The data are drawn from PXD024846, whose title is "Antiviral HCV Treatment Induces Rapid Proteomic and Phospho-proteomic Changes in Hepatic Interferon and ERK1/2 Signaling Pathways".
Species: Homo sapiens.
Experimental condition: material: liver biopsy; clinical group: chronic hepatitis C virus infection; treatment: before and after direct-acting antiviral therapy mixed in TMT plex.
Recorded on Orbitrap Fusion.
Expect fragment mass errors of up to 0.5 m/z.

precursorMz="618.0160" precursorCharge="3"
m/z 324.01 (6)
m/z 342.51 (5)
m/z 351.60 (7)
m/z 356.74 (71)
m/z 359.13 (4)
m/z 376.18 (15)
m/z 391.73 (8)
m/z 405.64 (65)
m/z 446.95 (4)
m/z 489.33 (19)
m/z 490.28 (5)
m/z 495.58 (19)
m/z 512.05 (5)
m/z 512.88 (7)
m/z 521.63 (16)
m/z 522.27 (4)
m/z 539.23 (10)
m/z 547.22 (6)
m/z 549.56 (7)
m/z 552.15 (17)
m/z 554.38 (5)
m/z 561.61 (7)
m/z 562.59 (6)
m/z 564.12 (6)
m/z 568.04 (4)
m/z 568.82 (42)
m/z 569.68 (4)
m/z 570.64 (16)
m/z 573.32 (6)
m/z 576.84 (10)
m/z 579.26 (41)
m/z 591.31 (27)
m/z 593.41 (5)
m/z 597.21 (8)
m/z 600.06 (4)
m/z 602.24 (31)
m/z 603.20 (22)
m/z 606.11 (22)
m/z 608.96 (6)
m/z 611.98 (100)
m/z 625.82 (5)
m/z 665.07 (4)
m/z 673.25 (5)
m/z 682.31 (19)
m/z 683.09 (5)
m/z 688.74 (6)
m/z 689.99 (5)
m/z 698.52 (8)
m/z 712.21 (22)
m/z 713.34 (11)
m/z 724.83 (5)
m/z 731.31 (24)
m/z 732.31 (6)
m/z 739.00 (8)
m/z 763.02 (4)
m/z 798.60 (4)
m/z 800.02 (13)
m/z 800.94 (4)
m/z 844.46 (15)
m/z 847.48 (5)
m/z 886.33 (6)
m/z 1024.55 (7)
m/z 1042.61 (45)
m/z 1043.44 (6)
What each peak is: 611.98 parent-H2O^3, 356.74 b5-H3PO4^2, 405.64 b5^2 or b6-H3PO4^2, 1042.61 y7, 602.24 y3, 731.31 y4, 712.21 b5-H3PO4, 495.58 b7-H2O^2, 489.33 y2, 682.31 b10^2, 552.15 b8-H2O^2, 521.63 y7^2, 376.18 y1, 844.46 y5, 576.84 b9-H3PO4^2, 698.52 y11-H3PO4^2, 1024.55 y7-H2O, 1043.44 y7+i, 732.31 y4+i, 625.82 b9^2, 490.28 y2+i
Candidate: [TMT6plex]-EGGRT[Phospho]PTLEILK[TMT6plex] (prob. 0.99)
Chemical formula: C73[13C]8H141N18[15N]2O26P | Theoretical neutral mass: 1851.0273 Da | Mass error: -0.6 ppm | Explained intensity: 58% | Species: Homo sapiens | Precursor neutral mass: 1851.026 Da